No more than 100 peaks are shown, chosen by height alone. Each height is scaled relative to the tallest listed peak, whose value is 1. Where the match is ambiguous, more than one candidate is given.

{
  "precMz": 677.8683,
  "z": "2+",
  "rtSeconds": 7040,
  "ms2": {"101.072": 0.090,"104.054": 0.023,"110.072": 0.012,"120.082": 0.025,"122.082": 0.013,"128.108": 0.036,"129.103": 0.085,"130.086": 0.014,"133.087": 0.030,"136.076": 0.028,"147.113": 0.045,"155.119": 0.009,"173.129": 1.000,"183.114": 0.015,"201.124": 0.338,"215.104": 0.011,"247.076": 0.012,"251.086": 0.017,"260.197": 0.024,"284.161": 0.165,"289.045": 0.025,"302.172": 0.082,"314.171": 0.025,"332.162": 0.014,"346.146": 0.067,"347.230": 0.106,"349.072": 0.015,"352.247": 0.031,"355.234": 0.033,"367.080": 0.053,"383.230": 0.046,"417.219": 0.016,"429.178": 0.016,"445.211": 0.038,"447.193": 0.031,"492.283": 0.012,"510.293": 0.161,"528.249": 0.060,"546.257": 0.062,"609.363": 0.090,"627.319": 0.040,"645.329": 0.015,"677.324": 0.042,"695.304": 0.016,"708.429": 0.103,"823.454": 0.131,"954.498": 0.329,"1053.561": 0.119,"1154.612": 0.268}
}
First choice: TVTVMDVVYSLK 0.99
Precursor error: +0.5 ppm | Explained intensity: 84% | Source protein: Histone H4 (GSPATT00001397001, A0BIZ4) | Observed mass: 1353.722 Da
Annotation: 173.129 = a2 | 201.124 = b2 | 954.498 = y8 | 1154.612 = y10 | 284.161 = b3-H2O | 510.293 = y4 | 823.454 = y7 | 1053.561 = y9 | 347.230 = y3 | 708.429 = y6 | 609.363 = y5 | 129.103 = y1-H2O | 302.172 = b3 | 346.146 = internal VMD | 383.230 = b4-H2O | 147.113 = y1 | 445.211 = internal VMDV | 447.193 = internal TVMD | 136.076 = imm(Y) | 314.171 = internal DVV | 260.197 = y2 | 104.054 = imm(M) | 183.114 = b2-H2O | 332.162 = internal TVM | 130.086 = y1-NH3 | 247.076 = internal MD | 492.283 = y4-H2O | 215.104 = internal DV

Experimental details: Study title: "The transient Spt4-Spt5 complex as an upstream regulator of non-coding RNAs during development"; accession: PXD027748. In terms of species, the sample is from Paramecium tetraurelia. Sample details: material: whole-cell extract; time: beginning of sexual cycle (meiosis); medium: WGP medium, then starved; extract: anti-FLAG immunoprecipitate. The peptides result from digestion with trypsin. Mass spectrometer: Q Exactive.